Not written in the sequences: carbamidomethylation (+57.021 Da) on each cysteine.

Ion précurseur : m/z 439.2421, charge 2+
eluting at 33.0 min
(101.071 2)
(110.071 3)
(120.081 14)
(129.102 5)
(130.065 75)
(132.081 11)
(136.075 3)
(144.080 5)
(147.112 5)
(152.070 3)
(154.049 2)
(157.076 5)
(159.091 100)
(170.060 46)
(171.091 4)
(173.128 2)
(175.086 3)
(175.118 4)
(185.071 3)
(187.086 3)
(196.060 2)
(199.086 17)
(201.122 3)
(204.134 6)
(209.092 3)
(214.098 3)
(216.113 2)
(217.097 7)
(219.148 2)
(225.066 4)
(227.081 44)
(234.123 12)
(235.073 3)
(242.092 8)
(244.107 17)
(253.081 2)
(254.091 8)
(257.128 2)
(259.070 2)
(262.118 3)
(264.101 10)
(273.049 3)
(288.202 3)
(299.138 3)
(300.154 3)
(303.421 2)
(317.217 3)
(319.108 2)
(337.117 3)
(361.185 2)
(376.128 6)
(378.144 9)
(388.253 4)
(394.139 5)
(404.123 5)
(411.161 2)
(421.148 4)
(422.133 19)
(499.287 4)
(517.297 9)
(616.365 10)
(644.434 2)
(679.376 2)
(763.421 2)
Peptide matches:
#1 NFVEALGK (99%)
Modifications: none; Monoisotopic mass: 876.4705 Da; Explained intensity: 17%; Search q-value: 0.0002; Species: Mycobacterium tuberculosis; Order not fixed by the main ion series: N1-F2
What each peak is: {"y1": 147.112, "y2": 204.134, "y3": 317.217, "y4": 388.253, "y5": 517.297, "y6": 616.365, "b2": 262.118, "b3": 361.185, "y1-H2O": 129.102, "y5-H2O": 499.287, "b2-H2O": 244.107, "a2": 234.123, "imm. F": 120.081}

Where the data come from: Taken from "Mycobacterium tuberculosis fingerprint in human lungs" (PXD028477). Species in the dataset: Homo sapiens and Mycobacterium tuberculosis H37Rv. Sample details: material: exhaled breath condensate; extract: total protein, trypsin digest. Digest: trypsin. Measurements were performed with Q Exactive HF-X as the instrument.